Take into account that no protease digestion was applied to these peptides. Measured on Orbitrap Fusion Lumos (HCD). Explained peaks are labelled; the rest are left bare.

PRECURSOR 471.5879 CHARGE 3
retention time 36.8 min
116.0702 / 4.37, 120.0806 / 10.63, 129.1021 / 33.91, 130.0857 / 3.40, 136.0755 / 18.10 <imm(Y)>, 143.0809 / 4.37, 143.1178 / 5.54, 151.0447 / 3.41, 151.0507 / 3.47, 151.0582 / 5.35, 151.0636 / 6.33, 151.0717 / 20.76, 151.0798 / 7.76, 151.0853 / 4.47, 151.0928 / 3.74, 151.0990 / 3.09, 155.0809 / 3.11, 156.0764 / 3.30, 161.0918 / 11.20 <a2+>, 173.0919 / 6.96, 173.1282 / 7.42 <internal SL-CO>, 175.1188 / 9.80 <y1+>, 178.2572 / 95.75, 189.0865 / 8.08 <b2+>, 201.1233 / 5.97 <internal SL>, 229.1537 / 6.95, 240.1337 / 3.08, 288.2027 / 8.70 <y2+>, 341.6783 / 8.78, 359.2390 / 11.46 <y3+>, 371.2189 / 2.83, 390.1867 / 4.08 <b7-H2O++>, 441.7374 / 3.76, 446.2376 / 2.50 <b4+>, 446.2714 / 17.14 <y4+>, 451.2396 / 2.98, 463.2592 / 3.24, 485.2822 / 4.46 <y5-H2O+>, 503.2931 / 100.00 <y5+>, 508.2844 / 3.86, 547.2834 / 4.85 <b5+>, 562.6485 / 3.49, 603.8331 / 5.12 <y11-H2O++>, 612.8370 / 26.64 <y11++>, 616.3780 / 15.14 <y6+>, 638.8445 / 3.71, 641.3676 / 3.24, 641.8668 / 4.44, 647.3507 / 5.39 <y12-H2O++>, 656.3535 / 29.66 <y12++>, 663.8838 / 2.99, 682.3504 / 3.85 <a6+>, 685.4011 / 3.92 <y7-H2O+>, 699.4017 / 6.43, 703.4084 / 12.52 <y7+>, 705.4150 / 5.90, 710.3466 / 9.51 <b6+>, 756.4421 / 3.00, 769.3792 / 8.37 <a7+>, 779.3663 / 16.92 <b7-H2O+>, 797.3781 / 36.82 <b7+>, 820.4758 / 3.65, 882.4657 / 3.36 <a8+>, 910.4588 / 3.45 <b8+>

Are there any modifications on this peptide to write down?
No modification to report.

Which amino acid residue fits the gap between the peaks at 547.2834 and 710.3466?
A difference of 163.0632 is observed; it matches tyrosine (Y), residue mass 163.0633.

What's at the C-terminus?
R = arginine.

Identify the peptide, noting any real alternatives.
TSTRTYSLGSALR (99%)

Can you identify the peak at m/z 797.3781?
The peak at m/z 797.3781 comes from b7+, that is, the first 7 residues (TSTRTYS), charge 1+.

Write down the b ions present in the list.
b2, b4, b5, b6, b7 and b8.

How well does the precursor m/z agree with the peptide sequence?
Expected m/z 471.5879; deviation -0.1 ppm.

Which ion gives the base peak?
The signal at m/z 503.2931 corresponds to y5+, namely the last 5 residues (GSALR), charge 1+.